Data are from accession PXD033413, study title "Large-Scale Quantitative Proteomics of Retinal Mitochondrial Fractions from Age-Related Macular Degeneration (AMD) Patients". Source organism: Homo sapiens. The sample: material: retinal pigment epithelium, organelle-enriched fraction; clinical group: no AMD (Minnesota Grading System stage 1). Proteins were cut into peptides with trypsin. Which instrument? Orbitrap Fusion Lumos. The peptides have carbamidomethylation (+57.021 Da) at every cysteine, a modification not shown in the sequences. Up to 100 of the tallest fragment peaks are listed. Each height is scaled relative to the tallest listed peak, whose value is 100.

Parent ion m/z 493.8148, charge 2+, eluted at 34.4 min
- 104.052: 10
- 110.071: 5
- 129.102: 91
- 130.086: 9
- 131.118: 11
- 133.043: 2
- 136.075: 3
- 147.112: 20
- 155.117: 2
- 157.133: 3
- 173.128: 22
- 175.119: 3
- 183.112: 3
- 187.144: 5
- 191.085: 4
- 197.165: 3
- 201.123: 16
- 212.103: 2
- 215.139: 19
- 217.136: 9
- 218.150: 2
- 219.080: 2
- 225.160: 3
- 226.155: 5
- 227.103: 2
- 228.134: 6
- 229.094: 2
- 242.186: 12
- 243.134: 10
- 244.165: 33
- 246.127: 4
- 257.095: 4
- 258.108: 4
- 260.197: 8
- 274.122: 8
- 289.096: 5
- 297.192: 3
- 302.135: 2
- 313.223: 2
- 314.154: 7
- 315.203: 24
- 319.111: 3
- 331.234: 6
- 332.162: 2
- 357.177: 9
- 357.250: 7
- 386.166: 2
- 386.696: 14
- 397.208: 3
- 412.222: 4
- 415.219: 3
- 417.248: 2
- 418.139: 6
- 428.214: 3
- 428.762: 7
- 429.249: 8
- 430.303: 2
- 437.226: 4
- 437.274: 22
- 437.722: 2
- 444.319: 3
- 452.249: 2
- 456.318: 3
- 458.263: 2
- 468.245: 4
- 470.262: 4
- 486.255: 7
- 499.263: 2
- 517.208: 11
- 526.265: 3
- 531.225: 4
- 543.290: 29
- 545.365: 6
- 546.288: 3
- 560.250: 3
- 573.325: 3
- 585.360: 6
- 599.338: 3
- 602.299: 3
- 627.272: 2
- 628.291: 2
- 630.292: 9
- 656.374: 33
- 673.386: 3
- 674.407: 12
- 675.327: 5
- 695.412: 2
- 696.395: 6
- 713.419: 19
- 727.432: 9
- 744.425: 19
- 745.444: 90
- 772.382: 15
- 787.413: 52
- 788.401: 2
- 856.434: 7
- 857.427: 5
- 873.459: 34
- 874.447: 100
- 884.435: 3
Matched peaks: 147.11 is y1 +K; 260.20 is y2 +L; 331.23 is y3 +A; 444.32 is y4 +L; 545.37 is y5 +T; 674.41 is y6 +E; 745.44 is y7 +A; 437.27 is y8 2+ +K; 242.19 is b2 +LK; 313.22 is b3 +A; 727.43 is b7; 129.10 is y1-H2O; 130.09 is y1-NH3; 428.76 is y8-NH3 2+; 225.16 is b2-NH3; 302.14 is int AET; 415.22 is int AETL
Candidate: LKAETLALK
Confidence in the match: 99%
Calculated mass: 985.6172 Da | Precursor mass error: -2.2 ppm | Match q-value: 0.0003 | Protein match: UDP-glucuronosyltransferase 3A2 (UGT3A2, Q3SY77) | Location: 415-423 | Species: Homo sapiens | Order taken from the database: none
Probably mixed in: ISMINNPAK, charge 2, m/z 494.27; its peaks: 201.12 is b2; 218.15 is y2; 315.20 is y3; 332.16 is b3; 429.25 is y4; 543.29 is y5; 656.37 is y6; 787.41 is y7; 874.45 is y8